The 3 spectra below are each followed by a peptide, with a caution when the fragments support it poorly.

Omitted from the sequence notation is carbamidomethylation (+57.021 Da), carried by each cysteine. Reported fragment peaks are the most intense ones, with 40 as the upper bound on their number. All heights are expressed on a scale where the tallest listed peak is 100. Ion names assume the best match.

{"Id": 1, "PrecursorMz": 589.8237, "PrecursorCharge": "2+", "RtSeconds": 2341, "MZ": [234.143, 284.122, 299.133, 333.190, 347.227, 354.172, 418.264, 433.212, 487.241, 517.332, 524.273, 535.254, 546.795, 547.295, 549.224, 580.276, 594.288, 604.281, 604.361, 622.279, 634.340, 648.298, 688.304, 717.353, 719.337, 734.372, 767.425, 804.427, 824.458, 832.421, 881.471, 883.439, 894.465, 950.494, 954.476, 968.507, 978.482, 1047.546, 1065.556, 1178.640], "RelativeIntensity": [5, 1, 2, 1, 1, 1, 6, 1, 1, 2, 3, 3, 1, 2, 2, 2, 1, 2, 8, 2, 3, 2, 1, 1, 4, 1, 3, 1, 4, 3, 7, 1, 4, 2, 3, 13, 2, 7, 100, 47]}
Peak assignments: y2 (234.143) | y3 (347.227) | y4 (418.264) | y5 (517.332) | y6 (604.361) | y7 (767.425) | y8 (824.458) | y9 (881.471) | y10 (968.507) | y11 (1065.556) | b9 (832.421) | y10-18 (950.494) | y11-18 (1047.546) | y11-18^2 (524.273) | a9 (804.427) | parent (1178.640) | internal PSGG (299.133)
First choice: IPSGGYSVAISK (confident, 99%)
Mods: none; Residues the ladder does not order: S11-K12

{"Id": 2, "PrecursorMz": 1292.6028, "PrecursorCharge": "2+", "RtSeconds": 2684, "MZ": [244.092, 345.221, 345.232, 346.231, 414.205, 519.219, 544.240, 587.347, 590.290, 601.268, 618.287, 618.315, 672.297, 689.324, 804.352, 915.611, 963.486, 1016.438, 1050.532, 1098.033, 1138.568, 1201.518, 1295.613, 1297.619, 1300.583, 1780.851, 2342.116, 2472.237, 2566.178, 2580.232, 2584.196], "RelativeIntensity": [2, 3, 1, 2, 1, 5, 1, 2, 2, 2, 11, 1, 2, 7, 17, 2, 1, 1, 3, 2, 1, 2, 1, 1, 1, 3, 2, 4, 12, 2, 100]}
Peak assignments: y3 (345.221) | y5 (587.347) | y8 (963.486) | y9 (1050.532) | y16 (1780.851) | b2 (244.092) | b4 (519.219) | b5 (618.287) | b6 (689.324) | b7 (804.352) | b9 (1016.438) | b11 (1201.518) | b12 (1300.583) | b5-17 (601.268) | b6-17 (672.297) | a5 (590.290) | parent (2584.196)
First choice: DQFQVADPN(+0.98)GQVFSSFDNEIGLR (fairly confident, 95%)
Mods: deamidation on N9; Residues the ladder does not order: D1-Q2, F3-Q4, P8-N9, G10-Q11, F13-S14, F16-N18, E19-I20, G21-R23

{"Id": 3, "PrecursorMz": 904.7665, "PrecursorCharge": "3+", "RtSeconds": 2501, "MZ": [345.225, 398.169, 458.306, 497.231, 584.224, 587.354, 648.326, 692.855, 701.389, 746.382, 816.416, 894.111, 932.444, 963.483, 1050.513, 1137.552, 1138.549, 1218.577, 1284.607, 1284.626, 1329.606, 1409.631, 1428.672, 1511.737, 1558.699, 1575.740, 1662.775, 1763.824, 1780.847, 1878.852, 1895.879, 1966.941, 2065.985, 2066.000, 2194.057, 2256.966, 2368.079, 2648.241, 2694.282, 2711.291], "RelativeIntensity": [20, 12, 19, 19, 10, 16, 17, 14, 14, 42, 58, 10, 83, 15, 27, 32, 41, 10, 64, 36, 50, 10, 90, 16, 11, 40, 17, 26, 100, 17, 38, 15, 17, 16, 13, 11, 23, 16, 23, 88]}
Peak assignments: y3 (345.225) | y4 (458.306) | y5 (587.354) | y6 (701.389) | y7 (816.416) | y8 (963.483) | y9 (1050.513) | y10 (1137.552) | y11 (1284.626) | y13 (1511.737) | y16 (1780.847) | y17 (1895.879) | y18 (1966.941) | y19 (2065.985) | y20 (2194.057) | b6 (746.382) | b8 (932.444) | b12 (1329.606) | b13 (1428.672) | b14 (1575.740) | b15 (1662.775) | b21 (2368.079) | y16-17 (1763.824) | b14-17 (1558.699) | b17-18 (1878.852) | internal PN(+0.98)GQ (398.169) | internal PN(+0.98)GQV (497.231) | y10+i (1138.549)
First choice: KDQFQVADPN(+0.98)GQVFSSFDNEIGLR (leaning, 80%); KDQFQVADPNGQ(+0.98)VFSSFDNEIGLR (doubtful, 10%)
The peaks do not settle the modification site.

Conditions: Sample from Caulobacter vibrioides NA1000. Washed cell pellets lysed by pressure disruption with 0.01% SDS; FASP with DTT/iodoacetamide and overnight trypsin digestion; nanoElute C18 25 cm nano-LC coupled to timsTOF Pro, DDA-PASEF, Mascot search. Sample details: strain: NA1000; material: whole cells. Protease for the digest: trypsin. Instrument used: timsTOF Pro.